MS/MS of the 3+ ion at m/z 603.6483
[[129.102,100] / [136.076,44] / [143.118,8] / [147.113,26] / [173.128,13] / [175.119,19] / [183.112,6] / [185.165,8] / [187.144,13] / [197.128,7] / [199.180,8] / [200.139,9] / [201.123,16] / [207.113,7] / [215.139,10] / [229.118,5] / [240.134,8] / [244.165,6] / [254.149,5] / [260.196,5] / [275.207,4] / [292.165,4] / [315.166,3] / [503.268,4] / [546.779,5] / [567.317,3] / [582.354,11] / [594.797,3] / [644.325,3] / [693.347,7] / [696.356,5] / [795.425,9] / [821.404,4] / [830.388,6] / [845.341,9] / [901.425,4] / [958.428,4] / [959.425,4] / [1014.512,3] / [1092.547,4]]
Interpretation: KVTDAEADALVEEYKK [almost certain]
Formula: C79H129N19O29; Mass error: +1.5 ppm; Explained intensity: 49%; Cleavages seen: 8 of 15; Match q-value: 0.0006
What each peak is:
  129.102 y1-H2O
  136.076 Imm-Y
  147.113 y1
  795.425 y6
  830.388 b8
  696.356 y5
  901.425 b9
  275.207 y2
  567.317 y4
  1014.512 b10
  644.325 b6

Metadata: The digestion used trypsin. Mass spectrometer: Q Exactive HF.